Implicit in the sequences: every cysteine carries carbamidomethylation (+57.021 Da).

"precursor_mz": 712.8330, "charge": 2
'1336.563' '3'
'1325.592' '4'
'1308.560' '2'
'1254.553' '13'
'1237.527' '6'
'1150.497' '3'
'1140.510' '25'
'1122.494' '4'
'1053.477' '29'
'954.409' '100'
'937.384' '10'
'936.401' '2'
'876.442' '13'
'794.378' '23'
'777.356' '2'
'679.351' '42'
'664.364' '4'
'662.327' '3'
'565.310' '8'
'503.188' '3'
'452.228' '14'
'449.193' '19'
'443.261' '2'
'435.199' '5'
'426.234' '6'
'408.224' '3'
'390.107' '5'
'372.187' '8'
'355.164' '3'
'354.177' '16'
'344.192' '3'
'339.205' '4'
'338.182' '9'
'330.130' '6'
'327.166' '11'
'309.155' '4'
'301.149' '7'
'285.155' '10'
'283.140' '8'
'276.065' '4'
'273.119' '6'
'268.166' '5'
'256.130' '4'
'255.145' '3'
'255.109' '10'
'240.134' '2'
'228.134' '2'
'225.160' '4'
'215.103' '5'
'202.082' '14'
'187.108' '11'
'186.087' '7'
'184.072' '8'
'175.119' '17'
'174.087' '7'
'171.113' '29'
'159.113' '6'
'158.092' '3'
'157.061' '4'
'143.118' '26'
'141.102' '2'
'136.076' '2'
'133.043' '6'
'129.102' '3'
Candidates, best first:
1. VANSVCDNLNYR [almost certain]
Modifications: only the fixed ones; Precursor error: +0.0 ppm; Bond coverage: 11 of 11; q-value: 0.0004; Measured neutral mass: 1423.651 Da
Assignments: 133.043 = Imm-C(cam), 136.076 = Imm-Y, 143.118 = a2, 158.092 = y1-NH3, 159.113 = int(SV-CO), 171.113 = b2, 174.087 = int(NS-CO), 175.119 = y1, 184.072 = int(NS-H2O), 186.087 = int(AN), 187.108 = int(SV), 202.082 = int(NS), 228.134 = int(NL), 255.109 = int(ANS-H2O), 273.119 = int(ANS), 276.065 = int(CD), 283.140 = int(NSV-H2O), 285.155 = b3, 301.149 = int(NSV), 338.182 = y2, 344.192 = a4, 354.177 = b4-H2O, 355.164 = b4-NH3, 372.187 = b4, 390.107 = int(CDN), 435.199 = y3-NH3, 452.228 = y3, 503.188 = int(CDNL), 565.310 = y4, 662.327 = y5-NH3, 679.351 = y5, 777.356 = y6-NH3, 794.378 = y6, 936.401 = y7-H2O, 937.384 = y7-NH3, 954.409 = y7, 1053.477 = y8, 1122.494 = y9-H2O, 1140.510 = y9, 1237.527 = y10-NH3, 1254.553 = y10, 1308.560 = y11-NH3, 1325.592 = y11

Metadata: Organisms in this study: Spodoptera frugiperda and Trichoplusia ni. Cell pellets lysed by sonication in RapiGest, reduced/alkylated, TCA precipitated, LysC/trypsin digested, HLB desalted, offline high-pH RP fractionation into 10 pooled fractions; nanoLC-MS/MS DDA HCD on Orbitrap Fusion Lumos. Sample conditions: strain: Sf21; material: cells; extract: tryptic peptides, high pH reversed-phase prefractionated; method: MaxQuant Andromeda peak list, HCD FTMS. The proteins had been digested by trypsin. Peaks come from MaxQuant's processed lists, in which most multiply charged fragments are given as 1+.